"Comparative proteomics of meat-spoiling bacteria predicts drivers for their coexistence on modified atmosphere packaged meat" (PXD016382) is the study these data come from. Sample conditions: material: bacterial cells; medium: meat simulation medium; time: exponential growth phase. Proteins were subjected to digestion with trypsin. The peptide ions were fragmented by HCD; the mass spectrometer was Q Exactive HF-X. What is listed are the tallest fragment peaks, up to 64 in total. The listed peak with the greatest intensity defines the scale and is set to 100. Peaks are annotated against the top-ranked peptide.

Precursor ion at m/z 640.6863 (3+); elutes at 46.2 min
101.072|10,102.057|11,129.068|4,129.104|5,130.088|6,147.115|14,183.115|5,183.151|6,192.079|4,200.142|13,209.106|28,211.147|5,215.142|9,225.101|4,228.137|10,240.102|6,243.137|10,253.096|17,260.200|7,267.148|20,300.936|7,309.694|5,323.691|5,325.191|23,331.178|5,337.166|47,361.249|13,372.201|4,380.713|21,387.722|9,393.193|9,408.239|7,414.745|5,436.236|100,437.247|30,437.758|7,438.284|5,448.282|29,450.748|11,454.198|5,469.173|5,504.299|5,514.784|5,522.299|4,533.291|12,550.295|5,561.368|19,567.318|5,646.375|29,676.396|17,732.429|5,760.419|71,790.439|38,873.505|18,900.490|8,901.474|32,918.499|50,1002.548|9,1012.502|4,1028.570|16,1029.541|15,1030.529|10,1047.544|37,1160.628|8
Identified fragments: 101.072 = imm Q, 102.057 = imm E, 129.104 = y1-H2O, 130.088 = y1-NH3, 147.115 = y1, 183.151 = int PL-CO, 200.142 = int QV-CO, 209.106 = b2, 211.147 = int PL, 215.142 = int TL, 228.137 = int QV, 243.137 = int LE, 260.200 = y2, 267.148 = b5(2+), 323.691 = b6(2+), 325.191 = int QVP, 337.166 = b3, 361.249 = y3, 372.201 = b7-NH3(2+), 380.713 = b7(2+), 408.239 = a4, 436.236 = b4, 448.282 = y4, 450.748 = y8-H2O(2+), 533.291 = b5, 561.368 = y5, 567.318 = int PLNLE, 646.375 = b6, 676.396 = y6, 760.419 = b7, 790.439 = y7, 873.505 = b8, 900.490 = y8-H2O, 901.474 = y8-NH3, 918.499 = y8, 1002.548 = b9, 1029.541 = y9-H2O, 1047.544 = y9, 1160.628 = y10
Rank 1: AHQVPLNLEQNDLSTLK (0.99)
Molecular formula: C83H138N24O28
Theoretical neutral mass: 1919.0112 Da
Error: +13.4 ppm
Observed mass: 1919.037 Da
Residues the ladder does not order: A1-H2